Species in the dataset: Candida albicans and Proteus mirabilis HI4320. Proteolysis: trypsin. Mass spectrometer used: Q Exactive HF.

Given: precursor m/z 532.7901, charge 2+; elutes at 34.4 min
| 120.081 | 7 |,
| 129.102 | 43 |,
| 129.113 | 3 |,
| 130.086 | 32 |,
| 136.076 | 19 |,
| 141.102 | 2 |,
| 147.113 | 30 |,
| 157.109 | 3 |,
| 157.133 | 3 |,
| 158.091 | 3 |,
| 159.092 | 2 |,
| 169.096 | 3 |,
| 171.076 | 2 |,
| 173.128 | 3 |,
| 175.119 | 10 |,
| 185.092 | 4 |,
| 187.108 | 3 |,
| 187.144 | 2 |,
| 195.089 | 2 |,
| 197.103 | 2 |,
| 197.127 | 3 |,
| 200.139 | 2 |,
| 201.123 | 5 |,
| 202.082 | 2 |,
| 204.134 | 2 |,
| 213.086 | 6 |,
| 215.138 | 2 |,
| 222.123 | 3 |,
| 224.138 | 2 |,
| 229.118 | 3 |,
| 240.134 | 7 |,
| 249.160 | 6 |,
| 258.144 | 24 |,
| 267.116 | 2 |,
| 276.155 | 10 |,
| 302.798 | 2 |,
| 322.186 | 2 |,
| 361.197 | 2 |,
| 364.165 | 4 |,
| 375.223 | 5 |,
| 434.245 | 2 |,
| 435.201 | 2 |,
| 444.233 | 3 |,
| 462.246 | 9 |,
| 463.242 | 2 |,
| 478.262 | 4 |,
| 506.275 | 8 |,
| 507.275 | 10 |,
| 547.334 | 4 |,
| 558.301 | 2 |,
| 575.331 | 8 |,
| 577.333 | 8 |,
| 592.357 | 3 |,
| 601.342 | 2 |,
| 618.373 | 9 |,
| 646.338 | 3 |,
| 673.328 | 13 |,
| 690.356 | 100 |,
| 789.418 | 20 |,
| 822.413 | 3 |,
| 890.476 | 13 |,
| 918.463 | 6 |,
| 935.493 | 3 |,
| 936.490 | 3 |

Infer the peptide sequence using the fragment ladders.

The precursor ion (m/z 532.7901, charge 2+) has a neutral mass of 1063.566 Da.

Here is the y series, read from the C-terminus and starting from water plus a proton (19.018):
y1 147.113: +128.095 = K
y2 276.155: +129.042 = E
y3 375.223: +99.068 = V
Last y ion to whole peptide (MH+): 689.35 = a gap, not read here

In the b series, reading runs from the N-terminus and begins at a proton (1.007):
b(n) 361.197: +360.190 = a gap, not read here
b(n) 462.246: +101.049 = T
b(n) 575.331: +113.085 = L/I
b(n) 690.356: +115.025 = D
b(n) 789.418: +99.062 = V
b(n) 918.463: +129.045 = E
From the final b ion to the full peptide (MH+, water subtracted): 128.10 = K

These singly charged ions give only part of the sequence: [360.190]TLDVEK. Any L could be I.

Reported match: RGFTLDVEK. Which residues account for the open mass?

RGF weighs 360.191, for the gap of 360.190.
Calculated mass 1063.566 Da; observed 1063.566 Da.

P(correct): 0.99
Peak identities: b6 at 690.356; y1-H2O at 129.102; y1-NH3 at 130.086; y1 at 147.113; y2-H2O at 258.144; b7 at 789.418; a8 at 890.476; b6-NH3 at 673.328; y2 at 276.155; b4 at 462.246; b5 at 575.331; imm F at 120.081; b8 at 918.463; y3 at 375.223; int(LD-CO) at 201.123; a5 at 547.334; int(LD) at 229.118; a1 at 129.113; b4-H2O at 444.233; int(TL-H2O) at 197.127; b5-NH3 at 558.301; b2-NH3 at 197.103; int(TL-CO) at 187.144; b3 at 361.197; int(TL) at 215.138